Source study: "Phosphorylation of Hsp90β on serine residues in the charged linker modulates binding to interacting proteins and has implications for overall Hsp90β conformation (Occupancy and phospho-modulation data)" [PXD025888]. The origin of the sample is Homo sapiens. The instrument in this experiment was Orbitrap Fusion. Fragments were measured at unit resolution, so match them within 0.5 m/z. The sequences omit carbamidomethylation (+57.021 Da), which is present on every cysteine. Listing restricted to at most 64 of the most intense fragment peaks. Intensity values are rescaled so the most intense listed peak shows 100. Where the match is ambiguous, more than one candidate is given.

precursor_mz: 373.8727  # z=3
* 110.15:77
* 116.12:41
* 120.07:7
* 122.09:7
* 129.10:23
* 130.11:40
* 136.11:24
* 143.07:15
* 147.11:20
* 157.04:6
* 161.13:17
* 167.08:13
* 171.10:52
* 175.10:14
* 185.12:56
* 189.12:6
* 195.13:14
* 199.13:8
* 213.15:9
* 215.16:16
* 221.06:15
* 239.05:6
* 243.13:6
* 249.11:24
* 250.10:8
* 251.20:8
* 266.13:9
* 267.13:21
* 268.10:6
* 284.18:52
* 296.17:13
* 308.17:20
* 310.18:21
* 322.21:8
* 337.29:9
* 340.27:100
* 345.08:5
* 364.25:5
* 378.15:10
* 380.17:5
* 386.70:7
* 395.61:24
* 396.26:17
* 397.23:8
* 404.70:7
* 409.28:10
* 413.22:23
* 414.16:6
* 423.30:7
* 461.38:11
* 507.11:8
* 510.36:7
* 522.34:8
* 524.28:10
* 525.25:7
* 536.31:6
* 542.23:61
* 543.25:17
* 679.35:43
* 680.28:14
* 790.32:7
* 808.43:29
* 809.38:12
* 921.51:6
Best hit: VVLEHEEVR(+10)
Confidence: 99%
Formula: C42[13C]6H80N10[15N]4O16 | Error: +0.3 ppm | From protein: Coatomer subunit gamma-1 (COPG1, Q9Y678) | Location: 480-488 | Protein's organism: Homo sapiens | Neutral mass: 1118.596 Da
Marked peaks: 340.27 y5^2+, 110.15 immonium H, 542.23 y4, 185.12 y1, 171.10 a2, 284.18 y2, 679.35 y5, 808.43 y6, 413.22 y3, 267.13 y2-NH3, 543.25 y4 isotope, 680.28 y5 isotope, 167.08 y1-H2O, 809.38 y6 isotope, 461.38 y7^2+, 524.28 y4-H2O, 266.13 y2-H2O, 199.13 b2, 423.30 b4-H2O, 404.70 y6^2+, 790.32 y6-H2O, 921.51 y7, 414.16 y3 isotope